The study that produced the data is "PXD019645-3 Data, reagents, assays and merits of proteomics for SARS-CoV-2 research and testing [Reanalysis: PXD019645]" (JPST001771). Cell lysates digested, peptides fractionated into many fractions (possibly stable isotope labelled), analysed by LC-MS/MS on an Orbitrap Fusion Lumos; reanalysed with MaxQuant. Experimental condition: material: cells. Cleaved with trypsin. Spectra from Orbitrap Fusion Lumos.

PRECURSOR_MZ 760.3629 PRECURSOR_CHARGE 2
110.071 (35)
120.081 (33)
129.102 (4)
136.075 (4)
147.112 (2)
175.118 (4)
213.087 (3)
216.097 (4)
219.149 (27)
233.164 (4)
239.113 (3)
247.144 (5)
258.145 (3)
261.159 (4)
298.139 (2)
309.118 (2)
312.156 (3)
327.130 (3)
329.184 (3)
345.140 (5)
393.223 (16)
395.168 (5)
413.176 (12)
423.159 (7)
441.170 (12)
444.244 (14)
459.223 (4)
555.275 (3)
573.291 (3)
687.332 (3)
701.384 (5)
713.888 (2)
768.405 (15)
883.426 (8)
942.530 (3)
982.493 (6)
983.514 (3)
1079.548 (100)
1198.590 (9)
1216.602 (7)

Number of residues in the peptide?
Length: 13 residues.

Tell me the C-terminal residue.
Arginine, symbol R.

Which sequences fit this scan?
DSTHPVDFLDAFR (confidence 99%)

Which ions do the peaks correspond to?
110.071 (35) [imm(H)]
120.081 (33) [imm(F)]
129.102 (4) [unknown]
136.075 (4) [unknown]
147.112 (2) [unknown]
175.118 (4) [y1+]
213.087 (3) [unknown]
216.097 (4) [unknown]
219.149 (27) [unknown]
233.164 (4) [internal-FL-CO]
239.113 (3) [internal-TH]
247.144 (5) [unknown]
258.145 (3) [unknown]
261.159 (4) [internal-FL]
298.139 (2) [unknown]
309.118 (2) [unknown]
312.156 (3) [internal-PVD]
327.130 (3) [unknown]
329.184 (3) [unknown]
345.140 (5) [unknown]
393.223 (16) [y3+]
395.168 (5) [unknown]
413.176 (12) [a4+]
423.159 (7) [b4-H2O+]
441.170 (12) [b4+]
444.244 (14) [unknown]
459.223 (4) [internal-PVDF]
555.275 (3) [unknown]
573.291 (3) [unknown]
687.332 (3) [internal-PVDFLD]
701.384 (5) [unknown]
713.888 (2) [unknown]
768.405 (15) [y6+]
883.426 (8) [y7+]
942.530 (3) [unknown]
982.493 (6) [y8+]
983.514 (3) [unknown]
1079.548 (100) [y9+]
1198.590 (9) [y10-H2O+]
1216.602 (7) [y10+]

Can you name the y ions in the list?
y1, y3, y6, y7, y8, y9 and y10.

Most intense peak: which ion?
The m/z 1079.548 peak is y9+, meaning the last 9 residues (PVDFLDAFR), charge 1+.